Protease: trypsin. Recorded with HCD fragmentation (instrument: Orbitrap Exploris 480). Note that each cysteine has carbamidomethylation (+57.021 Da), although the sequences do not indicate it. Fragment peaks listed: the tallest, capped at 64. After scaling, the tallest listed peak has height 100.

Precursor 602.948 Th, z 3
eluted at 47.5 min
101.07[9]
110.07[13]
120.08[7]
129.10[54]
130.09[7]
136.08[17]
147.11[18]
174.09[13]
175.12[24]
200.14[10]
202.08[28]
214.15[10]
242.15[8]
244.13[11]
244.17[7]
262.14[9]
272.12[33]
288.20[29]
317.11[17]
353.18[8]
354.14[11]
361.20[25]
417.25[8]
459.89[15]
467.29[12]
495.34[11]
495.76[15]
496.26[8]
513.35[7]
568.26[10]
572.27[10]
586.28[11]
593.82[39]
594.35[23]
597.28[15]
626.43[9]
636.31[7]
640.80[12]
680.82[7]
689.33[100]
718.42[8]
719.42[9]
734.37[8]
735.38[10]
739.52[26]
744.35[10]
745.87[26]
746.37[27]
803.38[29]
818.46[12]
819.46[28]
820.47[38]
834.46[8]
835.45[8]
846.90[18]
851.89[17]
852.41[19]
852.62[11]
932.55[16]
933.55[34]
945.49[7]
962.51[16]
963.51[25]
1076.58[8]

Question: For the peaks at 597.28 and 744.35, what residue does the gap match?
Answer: The step is 147.07; phenylalanine (F) has residue mass 147.07 and matches it.

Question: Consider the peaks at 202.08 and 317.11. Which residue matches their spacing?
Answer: Gap of 115.03 observed, consistent with residue mass 115.03 for aspartate (D).

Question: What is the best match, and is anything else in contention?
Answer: NSDLPHRQDFCYVR, firm

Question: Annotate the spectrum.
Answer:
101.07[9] Imm-Q
110.07[13] Imm-H
120.08[7] Imm-F
129.10[54] ?
130.09[7] ?
136.08[17] Imm-Y
147.11[18] ?
174.09[13] a2
175.12[24] y1
200.14[10] ?
202.08[28] b2
214.15[10] ?
242.15[8] ?
244.13[11] ?
244.17[7] ?
262.14[9] ?
272.12[33] ?
288.20[29] ?
317.11[17] b3
353.18[8] ?
354.14[11] ?
361.20[25] ?
417.25[8] ?
459.89[15] ?
467.29[12] ?
495.34[11] ?
495.76[15] ?
496.26[8] ?
513.35[7] ?
568.26[10] ?
572.27[10] y8²⁺
586.28[11] ?
593.82[39] ?
594.35[23] ?
597.28[15] y4
626.43[9] ?
636.31[7] ?
640.80[12] y9²⁺
680.82[7] y10-NH3²⁺
689.33[100] y10²⁺
718.42[8] ?
719.42[9] ?
734.37[8] ?
735.38[10] ?
739.52[26] ?
744.35[10] y5
745.87[26] y11²⁺
746.37[27] y11²⁺ 13C
803.38[29] y12²⁺
818.46[12] ?
819.46[28] ?
820.47[38] ?
834.46[8] ?
835.45[8] ?
846.90[18] y13²⁺
851.89[17] ?
852.41[19] ?
852.62[11] ?
932.55[16] ?
933.55[34] ?
945.49[7] ?
962.51[16] ?
963.51[25] ?
1076.58[8] ?

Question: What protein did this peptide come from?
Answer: Maltodextrin phosphorylase (malP_2, A0A6N2UTD9, Bacteroides intestinalis), residues 838 to 851 (not unique: other genes encoding it, 7).

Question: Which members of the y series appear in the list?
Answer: y1, y4, y5, y8, y9, y10, y11, y12 and y13.

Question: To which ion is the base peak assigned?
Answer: The peak at m/z 689.33 is the ion y10²⁺, which here means the last 10 residues (PHRQDFCYVR), charge 2+.

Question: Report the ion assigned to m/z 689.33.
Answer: At m/z 689.33 the ion is y10²⁺, which denotes the last 10 residues (PHRQDFCYVR), charge 2+.